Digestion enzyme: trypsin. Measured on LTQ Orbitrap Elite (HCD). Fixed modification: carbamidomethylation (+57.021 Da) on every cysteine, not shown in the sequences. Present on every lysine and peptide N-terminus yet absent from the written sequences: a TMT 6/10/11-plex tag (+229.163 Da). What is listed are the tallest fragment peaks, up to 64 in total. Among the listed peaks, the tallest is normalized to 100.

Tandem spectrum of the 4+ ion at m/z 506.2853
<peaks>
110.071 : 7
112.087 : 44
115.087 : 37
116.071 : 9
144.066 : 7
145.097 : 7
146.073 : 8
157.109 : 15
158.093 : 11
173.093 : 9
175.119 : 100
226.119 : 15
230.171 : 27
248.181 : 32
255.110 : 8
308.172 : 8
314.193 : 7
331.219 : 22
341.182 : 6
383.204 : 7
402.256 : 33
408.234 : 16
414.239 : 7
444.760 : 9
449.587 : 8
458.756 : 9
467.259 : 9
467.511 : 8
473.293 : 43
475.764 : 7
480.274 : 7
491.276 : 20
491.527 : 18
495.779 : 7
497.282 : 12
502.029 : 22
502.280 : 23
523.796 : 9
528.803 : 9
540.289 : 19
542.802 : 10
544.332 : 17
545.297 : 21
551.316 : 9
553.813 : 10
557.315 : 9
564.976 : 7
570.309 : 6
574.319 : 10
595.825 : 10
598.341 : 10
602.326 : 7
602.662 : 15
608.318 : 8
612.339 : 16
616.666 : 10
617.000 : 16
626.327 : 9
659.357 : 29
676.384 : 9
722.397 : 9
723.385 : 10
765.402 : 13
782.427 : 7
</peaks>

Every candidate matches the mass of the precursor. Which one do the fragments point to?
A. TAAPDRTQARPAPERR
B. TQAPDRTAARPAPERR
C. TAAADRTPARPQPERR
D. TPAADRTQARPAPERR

Candidate C, TAAADRTPARPQPERR. The b and y ion matches total 6 for A, 5 for B, 13 for C and 4 for D.

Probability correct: 0.99
Ions assigned: {"112.087": "imm. R-NH3", "157.109": "y1-H2O", "158.093": "y1-NH3", "175.119": "y1", "226.119": "int PQ", "230.171": "intact tag", "314.193": "y2-NH3", "331.219": "b1", "383.204": "y6-NH3^2", "402.256": "b2", "408.234": "b6^2", "414.239": "b10^3", "458.756": "b7^2", "473.293": "b3", "502.029": "precursor-NH3^4", "502.280": "precursor-NH3^4 iso1", "540.289": "y4-NH3", "542.802": "b9^2", "544.332": "b4", "545.297": "y9-NH3^2", "553.813": "y9^2", "557.315": "y4", "595.825": "y10-NH3^2", "608.318": "int PQPER", "612.339": "b10-NH3^2", "659.357": "b5", "765.402": "y6-NH3", "782.427": "y6"}